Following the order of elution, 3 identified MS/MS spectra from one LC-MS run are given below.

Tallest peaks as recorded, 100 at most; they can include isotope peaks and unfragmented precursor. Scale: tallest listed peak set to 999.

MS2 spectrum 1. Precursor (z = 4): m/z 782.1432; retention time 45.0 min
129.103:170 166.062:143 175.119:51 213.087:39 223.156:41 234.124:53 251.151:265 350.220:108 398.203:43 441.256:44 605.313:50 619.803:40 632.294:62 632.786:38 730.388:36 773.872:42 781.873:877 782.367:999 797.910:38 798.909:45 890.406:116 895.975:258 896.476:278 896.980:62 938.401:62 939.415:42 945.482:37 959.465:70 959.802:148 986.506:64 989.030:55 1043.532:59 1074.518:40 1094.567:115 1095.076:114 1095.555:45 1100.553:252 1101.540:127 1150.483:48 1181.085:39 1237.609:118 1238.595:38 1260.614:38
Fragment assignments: 175.119 y1; 605.313 y5; 986.506 y10; 1043.532 y11; 1100.553 y12; 1237.609 y13; 797.910 y16^2; 895.975 y18^2; 1094.567 y22^2; 251.151 b2; 350.220 b3; 1150.483 b10; 223.156 a2; 213.087 int(PD); 398.203 int(PDGK); 441.256 int(PVIM); 896.476 y18^2+i; 896.980 y18^2+2i; 1095.076 y22^2+i
First choice: IHVEQC(cam)GNPDGKPVIMIHGGPGGGITPTMR 0.90
PTMs: carbamidomethylation on C6 | Elemental formula: C133H217N41O40S3 | Calculated mass: 3124.5369 Da | Source protein: Proline iminopeptidase (pip, Q57F44) | Protein positions: 26-55

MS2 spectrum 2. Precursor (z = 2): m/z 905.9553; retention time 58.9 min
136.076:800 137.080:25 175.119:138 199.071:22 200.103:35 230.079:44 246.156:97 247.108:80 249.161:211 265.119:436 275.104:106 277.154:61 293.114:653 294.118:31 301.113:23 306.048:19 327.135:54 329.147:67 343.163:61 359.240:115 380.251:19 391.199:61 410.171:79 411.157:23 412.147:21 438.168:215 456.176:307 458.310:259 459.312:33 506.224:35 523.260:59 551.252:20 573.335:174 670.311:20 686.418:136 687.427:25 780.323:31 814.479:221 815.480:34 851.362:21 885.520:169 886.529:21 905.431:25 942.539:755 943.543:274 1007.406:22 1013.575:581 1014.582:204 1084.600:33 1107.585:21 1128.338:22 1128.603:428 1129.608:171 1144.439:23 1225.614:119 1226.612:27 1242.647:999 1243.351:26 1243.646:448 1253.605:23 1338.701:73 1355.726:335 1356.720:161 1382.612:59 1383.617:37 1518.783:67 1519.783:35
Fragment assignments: 175.119 y1; 246.156 y2; 359.240 y3; 458.310 y4; 573.335 y5; 686.418 y6; 814.479 y7; 885.520 y8; 942.539 y9; 1013.575 y10; 1128.603 y11; 1242.647 y12; 1355.726 y13; 1518.783 y14; 293.114 b2; 456.176 b3; 1225.614 y12-NH3; 1338.701 y13-NH3; 275.104 b2-H2O; 438.168 b3-H2O; 551.252 b4-H2O; 780.323 b6-H2O; 851.362 b7-H2O; 265.119 a2; 200.103 int(AQ); 230.079 int(ND); 249.161 int(YI-CO); 277.154 int(YI); 301.113 int(NDA); 327.135 int(YY); 343.163 int(IND); 391.199 int(YIN); 506.224 int(YIND); 136.076 immonium Y; 137.080 immonium Y+i; 294.118 b2+i; 459.312 y4+i; 687.427 y6+i; 815.480 y7+i; 886.529 y8+i; 943.543 y9+i; 1014.582 y10+i; 1129.608 y11+i; 1226.612 y12-NH3+i; 1243.646 y12+i; 1356.720 y13+i; 1519.783 y14+i
First choice: EYYINDAGAQIDVLAR 0.99
PTMs: none | Elemental formula: C80H123N21O27 | Calculated mass: 1809.8897 Da | Source protein: Arginine--tRNA ligase (argS, Q57DN0) | Protein positions: 165-180

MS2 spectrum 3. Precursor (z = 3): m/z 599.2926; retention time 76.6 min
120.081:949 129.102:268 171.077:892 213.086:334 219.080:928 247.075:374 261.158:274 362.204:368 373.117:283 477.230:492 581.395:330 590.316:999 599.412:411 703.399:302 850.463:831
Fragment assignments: 261.158 y2; 362.204 y3; 477.230 y4; 590.316 y5; 703.399 y6; 850.463 y7; 247.075 b2; 129.102 y1-H2O; 373.117 b4-H2O; 219.080 a2; 213.086 int(PD); 120.081 immonium F
First choice: DMGSVPDLMFIIDTNK 0.90
PTMs: none | Elemental formula: C78H126N18O26S2 | Calculated mass: 1794.8532 Da | Source protein: Small ribosomal subunit protein uS2 (rpsB, Q57CX7) | Protein positions: 154-169

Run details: Material from Brucella abortus was analysed. Digestion enzyme: trypsin. Measured on Q Exactive.